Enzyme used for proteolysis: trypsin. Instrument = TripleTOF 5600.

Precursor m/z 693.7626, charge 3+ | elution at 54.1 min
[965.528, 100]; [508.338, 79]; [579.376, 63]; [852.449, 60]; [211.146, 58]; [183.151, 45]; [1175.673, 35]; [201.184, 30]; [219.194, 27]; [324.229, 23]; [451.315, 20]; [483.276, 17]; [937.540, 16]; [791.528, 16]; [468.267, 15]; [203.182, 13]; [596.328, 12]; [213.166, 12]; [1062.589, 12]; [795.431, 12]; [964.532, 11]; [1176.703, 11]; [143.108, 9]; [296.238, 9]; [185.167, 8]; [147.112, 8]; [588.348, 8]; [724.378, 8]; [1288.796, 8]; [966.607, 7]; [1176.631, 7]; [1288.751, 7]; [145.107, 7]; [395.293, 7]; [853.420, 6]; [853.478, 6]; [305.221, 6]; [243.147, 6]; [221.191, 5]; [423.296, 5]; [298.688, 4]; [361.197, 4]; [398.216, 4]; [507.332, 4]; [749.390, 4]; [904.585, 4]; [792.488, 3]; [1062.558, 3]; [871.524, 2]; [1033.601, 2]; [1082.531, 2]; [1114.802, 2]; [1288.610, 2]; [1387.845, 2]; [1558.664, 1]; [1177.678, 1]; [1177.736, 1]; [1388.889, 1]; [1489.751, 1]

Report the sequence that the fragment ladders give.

Precursor record: m/z 693.7626 | charge 3+ | neutral mass 2078.266 Da.

We read the y series from the C-terminus, starting from water plus a proton (19.018):
y1 451.315: +432.297 = K(+304.21)
y2 508.338: +57.023 = G
y3 579.376: +71.038 = A
y5 791.528: +212.152 = a gap, perhaps L/I + V
The gap from the last y ion to the whole peptide (MH+) is 1287.75, which corresponds to an open gap

b series | from N-terminus | start H+ (1.007):
b1 468.267: +467.260 = Y with the terminal +304.21
b2 596.328: +128.061 = Q
b4 795.431: +199.103 = a gap, perhaps A + Q
b5 852.449: +57.018 = G
b6 965.528: +113.079 = L/I
b7 1062.589: +97.061 = P
b8 1175.673: +113.084 = L/I
b9 1288.751: +113.078 = L/I

Combined: [+304.2054]-YQ{199.103}GLPLL{212.152}AGK[+304.2054]. These steps give only the mass of each gap. Read L as L or I.

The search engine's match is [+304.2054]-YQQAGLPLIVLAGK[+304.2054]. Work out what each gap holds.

QA accounts for the 199.103 gap (calc. 199.096).
VL accounts for the 212.152 gap (calc. 212.152).
The peptide's calculated mass is 2078.271 Da.

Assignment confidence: 99%
What each peak is: 451.315: y1, 508.338: y2, 579.376: y3, 791.528: y5, 468.267: b1, 596.328: b2, 795.431: b4, 852.449: b5, 965.528: b6, 1062.589: b7, 1175.673: b8, 1288.751: b9, 1387.845: b10, 937.540: a6, 324.229: LPL internal, 423.296: PLIV internal